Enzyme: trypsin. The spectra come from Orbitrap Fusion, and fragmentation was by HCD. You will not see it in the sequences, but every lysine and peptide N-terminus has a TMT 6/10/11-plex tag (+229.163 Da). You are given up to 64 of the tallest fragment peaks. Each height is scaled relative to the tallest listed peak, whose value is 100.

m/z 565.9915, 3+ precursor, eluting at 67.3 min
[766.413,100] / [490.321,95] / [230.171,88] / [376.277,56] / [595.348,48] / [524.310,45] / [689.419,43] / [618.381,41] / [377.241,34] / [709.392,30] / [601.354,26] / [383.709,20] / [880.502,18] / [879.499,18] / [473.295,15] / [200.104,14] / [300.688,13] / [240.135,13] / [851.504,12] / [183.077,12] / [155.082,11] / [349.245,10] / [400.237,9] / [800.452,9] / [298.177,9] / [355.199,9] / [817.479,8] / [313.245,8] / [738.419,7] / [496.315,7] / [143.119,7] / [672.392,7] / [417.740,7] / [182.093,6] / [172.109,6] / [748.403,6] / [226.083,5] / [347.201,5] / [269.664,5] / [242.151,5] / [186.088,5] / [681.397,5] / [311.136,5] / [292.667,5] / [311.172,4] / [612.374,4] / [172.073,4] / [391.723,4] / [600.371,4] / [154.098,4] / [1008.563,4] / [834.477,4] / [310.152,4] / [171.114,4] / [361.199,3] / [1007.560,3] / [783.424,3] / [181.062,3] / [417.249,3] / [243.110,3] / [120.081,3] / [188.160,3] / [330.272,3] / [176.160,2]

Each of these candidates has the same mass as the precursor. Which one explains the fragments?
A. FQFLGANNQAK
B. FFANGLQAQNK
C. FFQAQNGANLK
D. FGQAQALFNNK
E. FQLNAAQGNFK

The peptide is FFANGLQAQNK (B). Matched b and y fragment ions: 4 for A, 12 for B, 3 for C, 3 for D and 3 for E.

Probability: 99%
Marked peaks: 120.081 -> F immonium, 143.119 -> internal-GL-CO, 171.114 -> internal-GL, 172.073 -> internal-NG, 172.109 -> internal-QA-CO, 186.088 -> internal-AN, 200.104 -> internal-QA, 230.171 -> tag ion, 242.151 -> internal-LQ, 243.110 -> internal-QN, 349.245 -> a1, 376.277 -> y1, 377.241 -> b1, 473.295 -> y2-NH3, 490.321 -> y2, 496.315 -> a2, 524.310 -> b2, 595.348 -> b3, 600.371 -> y3-H2O, 601.354 -> y3-NH3, 618.381 -> y3, 672.392 -> y4-NH3, 681.397 -> a4, 689.419 -> y4, 709.392 -> b4, 738.419 -> a5, 748.403 -> b5-H2O, 766.413 -> b5, 800.452 -> y5-NH3, 817.479 -> y5, 851.504 -> a6, 879.499 -> b6, 880.502 -> b6 M+1, 1007.560 -> b7, 1008.563 -> b7 M+1